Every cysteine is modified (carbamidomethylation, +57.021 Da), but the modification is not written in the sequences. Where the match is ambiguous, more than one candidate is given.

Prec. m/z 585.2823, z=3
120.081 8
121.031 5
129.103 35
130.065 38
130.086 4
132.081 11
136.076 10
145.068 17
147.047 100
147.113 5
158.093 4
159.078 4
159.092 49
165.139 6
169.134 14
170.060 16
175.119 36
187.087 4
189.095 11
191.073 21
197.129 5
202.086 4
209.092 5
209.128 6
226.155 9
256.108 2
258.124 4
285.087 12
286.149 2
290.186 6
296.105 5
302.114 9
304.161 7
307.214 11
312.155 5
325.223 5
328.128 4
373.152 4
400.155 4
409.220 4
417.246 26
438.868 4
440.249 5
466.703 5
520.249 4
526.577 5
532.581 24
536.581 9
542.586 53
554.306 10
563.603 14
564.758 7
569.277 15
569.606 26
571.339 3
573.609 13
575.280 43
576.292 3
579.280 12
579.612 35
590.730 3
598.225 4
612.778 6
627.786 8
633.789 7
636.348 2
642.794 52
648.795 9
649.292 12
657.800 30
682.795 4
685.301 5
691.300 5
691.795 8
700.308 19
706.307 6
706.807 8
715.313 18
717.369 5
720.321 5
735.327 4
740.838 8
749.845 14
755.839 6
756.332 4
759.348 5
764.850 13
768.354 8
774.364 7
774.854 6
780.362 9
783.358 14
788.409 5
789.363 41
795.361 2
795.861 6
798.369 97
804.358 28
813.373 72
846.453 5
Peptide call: not identified
Neutral mass: 1752.825 Da

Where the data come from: Species sampled: Bos taurus. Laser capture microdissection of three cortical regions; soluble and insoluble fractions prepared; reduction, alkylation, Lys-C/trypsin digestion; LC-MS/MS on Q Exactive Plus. Experimental condition: material: lens cortex (laser capture microdissected). The digestion used trypsin. Note that the data were acquired on Q Exactive Plus with HCD fragmentation.